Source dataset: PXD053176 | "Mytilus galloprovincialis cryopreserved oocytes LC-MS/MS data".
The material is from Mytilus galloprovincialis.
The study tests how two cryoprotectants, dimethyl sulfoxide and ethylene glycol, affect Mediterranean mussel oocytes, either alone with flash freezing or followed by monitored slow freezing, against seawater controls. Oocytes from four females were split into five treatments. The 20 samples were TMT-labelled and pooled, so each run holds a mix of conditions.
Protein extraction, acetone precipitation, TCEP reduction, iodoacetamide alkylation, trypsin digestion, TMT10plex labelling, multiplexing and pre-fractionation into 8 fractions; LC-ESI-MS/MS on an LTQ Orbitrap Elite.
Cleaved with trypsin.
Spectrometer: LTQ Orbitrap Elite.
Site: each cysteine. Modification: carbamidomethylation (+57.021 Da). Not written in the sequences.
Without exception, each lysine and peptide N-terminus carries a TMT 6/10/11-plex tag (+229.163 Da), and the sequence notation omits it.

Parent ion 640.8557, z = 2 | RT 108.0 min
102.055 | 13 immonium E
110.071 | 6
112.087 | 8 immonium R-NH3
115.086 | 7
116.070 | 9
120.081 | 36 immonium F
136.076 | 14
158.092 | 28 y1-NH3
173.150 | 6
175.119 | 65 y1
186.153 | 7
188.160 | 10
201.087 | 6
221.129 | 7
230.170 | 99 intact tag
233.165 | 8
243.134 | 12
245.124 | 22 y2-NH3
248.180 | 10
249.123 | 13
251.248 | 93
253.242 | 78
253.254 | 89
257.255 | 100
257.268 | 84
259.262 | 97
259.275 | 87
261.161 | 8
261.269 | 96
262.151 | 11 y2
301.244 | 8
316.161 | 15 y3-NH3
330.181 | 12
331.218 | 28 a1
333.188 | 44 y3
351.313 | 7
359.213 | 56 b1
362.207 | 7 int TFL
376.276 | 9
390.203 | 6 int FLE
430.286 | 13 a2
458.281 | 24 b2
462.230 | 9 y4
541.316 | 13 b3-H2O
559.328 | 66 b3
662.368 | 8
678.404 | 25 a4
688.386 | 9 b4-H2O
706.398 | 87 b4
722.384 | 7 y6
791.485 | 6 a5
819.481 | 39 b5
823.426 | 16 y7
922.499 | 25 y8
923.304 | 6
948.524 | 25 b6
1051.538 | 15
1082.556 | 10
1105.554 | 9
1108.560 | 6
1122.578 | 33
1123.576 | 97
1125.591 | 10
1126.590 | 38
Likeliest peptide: EVTFLEASR, 99%
Modified residues: only the fixed ones
Chemical formula: C54[13C]4H94N13[15N]O18
Calculated monoisotopic mass: 1279.6975 Da
Mass error: -0.5 ppm
Cleavages seen: 8 of 8
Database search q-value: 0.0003
From protein: small monomeric GTPase (MGAL_10B052685, A0A8B6BU58)
Location: 130-138
Measured neutral mass: 1279.697 Da